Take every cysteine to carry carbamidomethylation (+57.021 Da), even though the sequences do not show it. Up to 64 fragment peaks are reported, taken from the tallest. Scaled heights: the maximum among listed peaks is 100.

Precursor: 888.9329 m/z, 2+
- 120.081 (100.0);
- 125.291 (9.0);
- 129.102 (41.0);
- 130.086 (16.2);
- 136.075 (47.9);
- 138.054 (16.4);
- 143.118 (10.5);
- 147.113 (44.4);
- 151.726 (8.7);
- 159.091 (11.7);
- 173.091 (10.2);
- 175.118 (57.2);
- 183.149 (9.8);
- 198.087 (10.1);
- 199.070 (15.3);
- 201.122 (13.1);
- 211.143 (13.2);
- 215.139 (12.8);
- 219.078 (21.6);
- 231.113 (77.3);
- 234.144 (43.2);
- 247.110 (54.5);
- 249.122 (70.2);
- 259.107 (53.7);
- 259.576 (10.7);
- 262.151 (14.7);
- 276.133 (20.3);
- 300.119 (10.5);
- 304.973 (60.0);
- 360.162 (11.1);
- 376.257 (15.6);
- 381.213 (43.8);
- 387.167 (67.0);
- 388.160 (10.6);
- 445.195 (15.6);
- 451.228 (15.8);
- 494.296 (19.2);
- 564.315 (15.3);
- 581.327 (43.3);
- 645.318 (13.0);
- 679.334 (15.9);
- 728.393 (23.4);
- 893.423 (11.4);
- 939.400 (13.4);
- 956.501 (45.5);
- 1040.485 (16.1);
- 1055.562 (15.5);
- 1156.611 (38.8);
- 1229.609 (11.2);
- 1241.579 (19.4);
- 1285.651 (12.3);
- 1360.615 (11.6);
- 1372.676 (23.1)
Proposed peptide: EFQSETVDIFSLFSK
ID confidence: firm, 99%
Precursor mass error: -5.9 ppm
Explained intensity: 52%
Bond coverage: 11 of 14
Organism: Mus musculus
Measured neutral mass: 1775.851 Da
Annotated peaks: Imm-F = 120.081, y1-H2O = 129.102, y1-NH3 = 130.086, y1 = 147.113, int(TV) = 201.122, y2 = 234.144, a2 = 249.122, b2-H2O = 259.107, int(FQ) = 276.133, y3 = 381.213, b3-H2O = 387.167, y4 = 494.296, y5 = 581.327, y6 = 728.393, y8 = 956.501, y9 = 1055.562, y10 = 1156.611, y11 = 1285.651, y12 = 1372.676

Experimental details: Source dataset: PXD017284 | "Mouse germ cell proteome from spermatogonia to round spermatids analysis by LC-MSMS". Species sampled: Mus musculus. Experimental condition: material: male germ cells; fraction: fraction 3. Digest: trypsin. Instrument and fragmentation method: Q Exactive HF, HCD.